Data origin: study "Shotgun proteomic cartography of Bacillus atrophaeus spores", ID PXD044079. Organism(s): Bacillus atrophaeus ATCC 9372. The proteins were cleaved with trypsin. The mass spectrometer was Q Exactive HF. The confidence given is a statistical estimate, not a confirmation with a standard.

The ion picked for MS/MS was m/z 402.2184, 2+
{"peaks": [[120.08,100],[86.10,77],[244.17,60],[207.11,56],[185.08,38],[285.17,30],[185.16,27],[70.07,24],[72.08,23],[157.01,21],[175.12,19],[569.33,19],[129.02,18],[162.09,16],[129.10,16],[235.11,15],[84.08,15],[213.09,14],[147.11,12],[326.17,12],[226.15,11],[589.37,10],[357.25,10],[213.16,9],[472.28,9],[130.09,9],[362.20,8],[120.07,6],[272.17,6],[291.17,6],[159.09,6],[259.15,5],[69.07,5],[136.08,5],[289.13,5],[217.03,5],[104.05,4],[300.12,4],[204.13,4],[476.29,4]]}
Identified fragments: y1 +K at 147.11; y2 +P at 244.17; y3 +I at 357.25; y4 +D at 472.28; y5 +P at 569.33; y5++ at 285.17; b2 +FS at 235.11; y1-H2O at 129.10; y1-NH3 at 130.09; y2-H2O at 226.15; a2 at 207.11; internal-PD at 213.09; internal-PDI at 326.17; imm(P) at 70.07; imm(K-NH3) at 84.08; imm(L/I) at 86.10; imm(F) at 120.08
Shortlist:
* FSPDIPK - 99%
Elemental formula: C38H58N8O11
Precursor error: -0.3 ppm
Explained intensity: 66%
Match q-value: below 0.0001
Species: Bacillus atrophaeus
Neutral mass: 802.422 Da